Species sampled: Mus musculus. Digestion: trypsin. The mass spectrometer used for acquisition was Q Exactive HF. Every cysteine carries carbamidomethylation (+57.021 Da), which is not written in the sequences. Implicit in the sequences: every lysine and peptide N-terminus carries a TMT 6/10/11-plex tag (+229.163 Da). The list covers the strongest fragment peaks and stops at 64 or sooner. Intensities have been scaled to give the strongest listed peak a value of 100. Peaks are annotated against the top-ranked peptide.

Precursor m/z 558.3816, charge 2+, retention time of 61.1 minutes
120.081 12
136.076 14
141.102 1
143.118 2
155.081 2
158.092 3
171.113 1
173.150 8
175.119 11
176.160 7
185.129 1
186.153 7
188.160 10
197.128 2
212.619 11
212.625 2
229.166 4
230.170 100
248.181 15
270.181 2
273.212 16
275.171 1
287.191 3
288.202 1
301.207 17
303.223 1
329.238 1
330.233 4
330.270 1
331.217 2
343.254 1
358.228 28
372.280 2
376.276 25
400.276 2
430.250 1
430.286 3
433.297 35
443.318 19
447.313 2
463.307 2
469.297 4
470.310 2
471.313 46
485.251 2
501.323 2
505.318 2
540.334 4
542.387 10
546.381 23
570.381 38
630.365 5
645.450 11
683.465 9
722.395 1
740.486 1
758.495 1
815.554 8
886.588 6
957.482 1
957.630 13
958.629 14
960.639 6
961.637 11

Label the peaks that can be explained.
143.118,GL-CO internal
171.113,GL internal
230.170,whole tag
270.181,GLV internal
273.212,a1
301.207,b1
330.233,a2
358.228,b2
376.276,y1
433.297,y2
443.318,a3
471.313,b3
542.387,a4
546.381,y3
570.381,b4
645.450,y4
683.465,b5
740.486,b6
815.554,y6

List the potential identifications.
AGLVIGK
P(correct): 99%
Close rivals: none close

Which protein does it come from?
Far upstream element-binding protein 1 (Fubp1, Q91WJ8), residues 193 to 199 (not unique: other genes encoding it, 1).